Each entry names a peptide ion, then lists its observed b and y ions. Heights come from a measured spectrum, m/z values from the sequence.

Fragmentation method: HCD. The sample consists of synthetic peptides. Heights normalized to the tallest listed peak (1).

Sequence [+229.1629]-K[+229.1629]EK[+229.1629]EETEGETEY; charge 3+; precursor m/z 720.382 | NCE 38
```text
- 182.081 <0.73> (y1)
- 294.218 <0.07> (b1++)
- 311.124 <0.03> (y2)
- 358.739 <0.07> (b2++)
- 412.171 <0.04> (y3)
- 537.368 <0.07> (b3++)
- 587.428 <0.10> (b1)
- 601.889 <0.16> (b4++)
- 666.411 <0.30> (b5++)
- 716.471 <0.08> (b2)
- 716.934 <0.16> (b6++)
- 781.456 <0.45> (b7++)
- 809.966 <0.49> (b8++)
- 874.488 <1.00> (b9++)
- 925.012 <0.27> (b10++)
- 989.533 <0.18> (b11++)
```

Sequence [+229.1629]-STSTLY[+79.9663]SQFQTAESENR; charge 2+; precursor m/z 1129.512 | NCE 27
```text
- 175.119 <0.57> (y1)
- 289.162 <1.00> (y2)
- 317.202 <0.57> (b1)
- 418.204 <0.11> (y3)
- 418.250 <0.62> (b2)
- 606.330 <0.46> (b4)
- 634.279 <0.37> (y5)
- 705.316 <0.37> (y6)
- 719.414 <0.58> (b5)
- 806.364 <0.63> (y7)
- 934.422 <0.50> (y8)
- 962.443 <0.52> (b6)
- 1049.475 <0.18> (b7)
- 1081.491 <0.52> (y9)
- 1177.534 <0.36> (b8)
- 1209.549 <0.18> (y10)
- 1296.582 <0.51> (y11)
- 1324.602 <0.33> (b9)
- 1452.661 <0.28> (b10)
- 1539.611 <0.34> (y12)
- 1624.746 <0.09> (b12)
- 1652.695 <0.18> (y13)
- 1753.743 <0.44> (y14)
- 1840.775 <0.22> (y15)
- 1941.823 <0.15> (y16)
- 1969.863 <0.11> (b15)
```

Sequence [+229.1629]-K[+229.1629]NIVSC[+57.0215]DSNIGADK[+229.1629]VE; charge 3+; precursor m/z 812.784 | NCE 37
```text
- 148.060 <0.05> (y1)
- 247.129 <0.02> (y2)
- 294.218 <0.10> (b1++)
- 351.239 <0.59> (b2++)
- 407.781 <0.82> (b3++)
- 457.315 <0.68> (b4++)
- 500.831 <0.22> (b5++)
- 580.847 <0.10> (b6++)
- 587.428 <0.17> (b1)
- 604.387 <0.66> (y3)
- 638.360 <1.00> (b7++)
- 681.876 <0.29> (b8++)
- 701.471 <0.20> (b2)
- 719.414 <0.21> (y4)
- 738.898 <0.56> (b9++)
- 790.451 <0.18> (y5)
- 795.440 <0.07> (b10++)
- 814.555 <0.18> (b3)
- 823.950 <0.05> (b11++)
- 847.472 <0.83> (y6)
- 913.624 <0.12> (b4)
- 960.556 <0.14> (y7)
- 1000.656 <0.05> (b5)
- 1074.599 <0.05> (y8)
- 1161.631 <0.08> (y9)
- 1275.713 <0.07> (b7)
- 1476.788 <0.05> (b9)
- 1523.721 <0.03> (y12)
```

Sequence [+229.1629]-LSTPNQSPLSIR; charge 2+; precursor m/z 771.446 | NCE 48
```text
- 175.119 <1.00> (y1)
- 288.203 <0.15> (y2)
- 343.254 <0.77> (b1)
- 375.235 <0.13> (y3)
- 430.286 <0.65> (b2)
- 488.319 <0.03> (y4)
- 531.334 <0.62> (b3)
- 585.372 <0.18> (y5)
- 672.404 <0.07> (y6)
- 742.430 <0.15> (b5)
- 800.462 <0.03> (y7)
- 870.488 <0.06> (b6)
- 914.505 <0.02> (y8)
- 957.520 <0.04> (b7)
- 1011.558 <0.11> (y9)
- 1199.638 <0.04> (y11)
- 1367.773 <0.01> (b11)
```

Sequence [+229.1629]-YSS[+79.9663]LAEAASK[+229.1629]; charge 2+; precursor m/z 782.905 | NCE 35
```text
- 376.276 <0.18> (y1)
- 393.234 <0.31> (b1)
- 463.308 <0.21> (y2)
- 480.266 <0.15> (b2)
- 534.345 <0.16> (y3)
- 605.382 <0.21> (y4)
- 734.425 <1.00> (y5)
- 805.462 <0.11> (y6)
- 831.385 <0.02> (b5)
- 918.546 <0.07> (y7)
- 960.428 <0.01> (b6)
```

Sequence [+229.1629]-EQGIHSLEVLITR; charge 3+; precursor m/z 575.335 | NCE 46
```text
- 175.119 <0.22> (y1)
- 276.167 <0.06> (y2)
- 359.213 <0.19> (b1)
- 389.251 <0.05> (y3)
- 397.722 <0.12> (b5++)
- 441.238 <0.11> (b6++)
- 487.271 <0.33> (b2)
- 497.780 <0.02> (b7++)
- 502.335 <0.09> (y4)
- 544.293 <1.00> (b3)
- 562.301 <0.05> (b8++)
- 601.403 <0.14> (y5)
- 657.377 <0.50> (b4)
- 730.446 <0.12> (y6)
- 794.436 <0.02> (b5)
- 843.530 <0.08> (y7)
- 930.562 <0.15> (y8)
- 1067.621 <0.02> (y9)
```

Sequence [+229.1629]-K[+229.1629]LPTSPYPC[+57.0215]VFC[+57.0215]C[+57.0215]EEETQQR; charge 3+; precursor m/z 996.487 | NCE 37
```text
- 175.119 <0.22> (y1)
- 294.218 <0.10> (b1++)
- 303.178 <0.06> (y2)
- 350.760 <0.29> (b2++)
- 399.286 <0.05> (b3++)
- 431.236 <0.08> (y3)
- 449.810 <0.35> (b4++)
- 493.326 <1.00> (b5++)
- 532.284 <0.24> (y4)
- 541.852 <0.07> (b6++)
- 587.428 <0.52> (b1)
- 623.384 <0.79> (b7++)
- 661.326 <0.18> (y5)
- 671.910 <0.04> (b8++)
- 700.512 <0.47> (b2)
- 751.926 <0.28> (b9++)
- 790.369 <0.24> (y6)
- 797.565 <0.02> (b3)
- 801.460 <0.09> (b10++)
- 871.850 <0.07> (y13++)
- 874.994 <0.04> (b11++)
- 898.613 <0.16> (b4)
- 919.412 <0.18> (y7)
- 985.645 <0.32> (b5)
- 1079.442 <0.33> (y8)
- 1239.473 <0.49> (y9)
- 1245.761 <0.29> (b7)
- 1386.541 <0.60> (y10)
- 1485.610 <0.18> (y11)
- 1645.640 <0.10> (y12)
- 1742.693 <0.32> (y13)
- 1905.756 <0.02> (y14)
```

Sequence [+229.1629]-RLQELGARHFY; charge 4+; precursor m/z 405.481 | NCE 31
```text
- 182.081 <0.34> (y1)
- 193.639 <0.04> (b1++)
- 314.211 <0.07> (b3++)
- 329.150 <0.12> (y2)
- 378.732 <0.18> (b4++)
- 385.238 <0.78> (b8+++)
- 430.925 <0.56> (b9+++)
- 435.274 <0.05> (b5++)
- 463.785 <0.19> (b6++)
- 479.947 <0.13> (b10+++)
- 499.303 <0.17> (b7++)
- 577.354 <1.00> (b8++)
- 622.310 <0.03> (y4)
- 645.883 <0.04> (b9++)
- 693.347 <0.02> (y5)
- 750.368 <0.08> (y6)
- 756.457 <0.03> (b4)
- 926.562 <0.02> (b6)
- 997.599 <0.07> (b7)
```

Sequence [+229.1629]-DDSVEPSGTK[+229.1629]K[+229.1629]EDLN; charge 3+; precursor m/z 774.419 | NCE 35
```text
- 133.061 <0.04> (y1)
- 345.197 <0.47> (b1)
- 460.224 <0.98> (b2)
- 547.256 <0.42> (b3)
- 602.869 <0.09> (y6++)
- 646.325 <0.42> (b4)
- 653.393 <0.04> (y7++)
- 681.903 <0.07> (y8++)
- 725.419 <0.02> (y9++)
- 737.893 <0.11> (b10++)
- 773.946 <0.69> (y10++)
- 775.367 <1.00> (b5)
- 838.467 <0.13> (y11++)
- 847.472 <0.09> (y5)
- 931.517 <0.18> (y13++)
- 981.043 <0.04> (b12++)
- 989.031 <0.07> (y14++)
- 1038.557 <0.07> (b13++)
- 1546.884 <0.04> (y10)
```

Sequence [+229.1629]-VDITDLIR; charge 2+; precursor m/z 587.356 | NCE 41
```text
- 175.119 <0.80> (y1)
- 288.203 <0.07> (y2)
- 329.239 <0.16> (b1)
- 401.287 <0.77> (y3)
- 444.266 <0.55> (b2)
- 516.314 <0.05> (y4)
- 557.350 <0.16> (b3)
- 617.362 <0.05> (y5)
- 658.397 <0.08> (b4)
- 730.446 <0.33> (y6)
- 773.424 <1.00> (b5)
- 845.473 <0.13> (y7)
- 886.508 <0.16> (b6)
```

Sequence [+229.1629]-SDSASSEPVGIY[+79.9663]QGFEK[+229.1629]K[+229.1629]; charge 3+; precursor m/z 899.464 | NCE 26
```text
- 317.202 <0.04> (b1)
- 367.270 <0.26> (y2++)
- 376.276 <0.19> (y1)
- 431.792 <0.10> (y3++)
- 432.229 <0.27> (b2)
- 505.326 <0.08> (y4++)
- 533.837 <0.11> (y5++)
- 590.298 <0.07> (b4)
- 597.866 <0.12> (y6++)
- 719.381 <0.15> (y7++)
- 775.923 <0.09> (y8++)
- 804.434 <0.52> (y9++)
- 853.968 <0.06> (y10++)
- 902.494 <1.00> (y11++)
- 1010.531 <0.09> (y13++)
- 1054.047 <0.11> (y14++)
- 1066.666 <0.09> (y5)
- 1089.526 <0.26> (b9)
- 1133.082 <0.30> (y16++)
- 1146.548 <0.06> (b10)
- 1161.059 <0.17> (b17++)
```

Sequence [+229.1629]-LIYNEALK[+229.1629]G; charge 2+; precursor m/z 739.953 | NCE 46
```text
- 343.254 <1.00> (b1)
- 433.297 <0.23> (y2)
- 456.338 <0.49> (b2)
- 546.381 <0.15> (y3)
- 617.418 <0.15> (y4)
- 619.402 <0.21> (b3)
- 733.445 <0.23> (b4)
- 746.461 <0.05> (y5)
- 860.504 <0.07> (y6)
- 862.487 <0.28> (b5)
- 933.524 <0.12> (b6)
- 1023.567 <0.05> (y7)
- 1046.608 <0.02> (b7)
- 1136.651 <0.02> (y8)
```

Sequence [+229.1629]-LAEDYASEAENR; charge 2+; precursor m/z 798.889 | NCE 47
```text
- 175.119 <0.72> (y1)
- 289.162 <0.75> (y2)
- 343.254 <0.66> (b1)
- 414.291 <0.34> (b2)
- 418.204 <0.06> (y3)
- 489.242 <0.31> (y4)
- 543.334 <0.23> (b3)
- 618.284 <0.06> (y5)
- 658.361 <1.00> (b4)
- 705.316 <0.05> (y6)
- 776.353 <0.05> (y7)
- 821.424 <0.27> (b5)
- 892.461 <0.10> (b6)
- 939.417 <0.21> (y8)
- 979.493 <0.06> (b7)
- 1054.444 <0.03> (y9)
- 1108.536 <0.02> (b8)
- 1183.486 <0.01> (y10)
- 1254.523 <0.02> (y11)
```

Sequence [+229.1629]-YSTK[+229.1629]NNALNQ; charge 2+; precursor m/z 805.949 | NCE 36
```text
- 147.076 <0.09> (y1)
- 261.119 <0.11> (y2)
- 374.203 <0.02> (y3)
- 393.234 <0.18> (b1)
- 480.266 <0.07> (b2)
- 526.811 <0.13> (b5++)
- 581.313 <0.04> (b3)
- 583.832 <0.59> (b6++)
- 619.351 <1.00> (b7++)
- 675.893 <0.57> (b8++)
- 732.914 <0.78> (b9++)
- 938.571 <0.03> (b4)
- 1030.584 <0.03> (y7)
- 1052.614 <0.05> (b5)
- 1131.632 <0.03> (y8)
- 1166.657 <0.08> (b6)
- 1218.664 <0.11> (y9)
- 1237.694 <0.08> (b7)
- 1350.778 <0.03> (b8)
```